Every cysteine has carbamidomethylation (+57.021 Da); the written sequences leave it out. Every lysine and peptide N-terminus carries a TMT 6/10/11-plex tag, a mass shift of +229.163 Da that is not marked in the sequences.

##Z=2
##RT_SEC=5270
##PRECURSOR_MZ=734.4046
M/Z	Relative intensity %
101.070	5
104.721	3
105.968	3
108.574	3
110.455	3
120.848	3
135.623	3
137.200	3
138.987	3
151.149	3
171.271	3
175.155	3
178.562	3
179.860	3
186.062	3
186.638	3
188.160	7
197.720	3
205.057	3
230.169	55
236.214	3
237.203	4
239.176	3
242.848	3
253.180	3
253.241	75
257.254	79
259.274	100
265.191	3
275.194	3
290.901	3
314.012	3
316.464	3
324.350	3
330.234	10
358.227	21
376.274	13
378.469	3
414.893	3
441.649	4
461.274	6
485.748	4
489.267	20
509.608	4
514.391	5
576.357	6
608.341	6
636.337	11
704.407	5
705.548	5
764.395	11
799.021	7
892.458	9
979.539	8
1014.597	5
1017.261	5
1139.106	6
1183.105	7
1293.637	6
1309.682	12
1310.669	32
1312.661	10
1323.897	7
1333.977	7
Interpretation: QMFQQAEK
Probability: 0.99
Chemical formula: C59[13C]8H108N14[15N]2O18S
Monoisotopic mass: 1466.7957 Da
Error: -0.7 ppm
Backbone bonds with an ion: 6 of 7
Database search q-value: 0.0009
Organism: Mytilus galloprovincialis
Annotated peaks:
mz,ion
101.070,imm. Q
230.169,cleaved tag
330.234,a_1
358.227,b_1
376.274,y_1
461.274,a_2
489.267,b_2
576.357,y_3
608.341,a_3
636.337,b_3
704.407,y_4
764.395,b_4
892.458,b_5
979.539,y_6

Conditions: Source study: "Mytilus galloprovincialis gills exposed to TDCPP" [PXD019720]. Material from Mytilus galloprovincialis was analysed. Recorded for this sample: run type: fraction series; material: gills; mixed conditions: control, solvent control (acetone) and TDCPP 10 µg/L at 7 and 28 days; extract: high pH reversed-phase peptide fraction; fraction: fraction 5. The proteins had been digested by trypsin. The peptides were measured on LTQ Orbitrap Elite.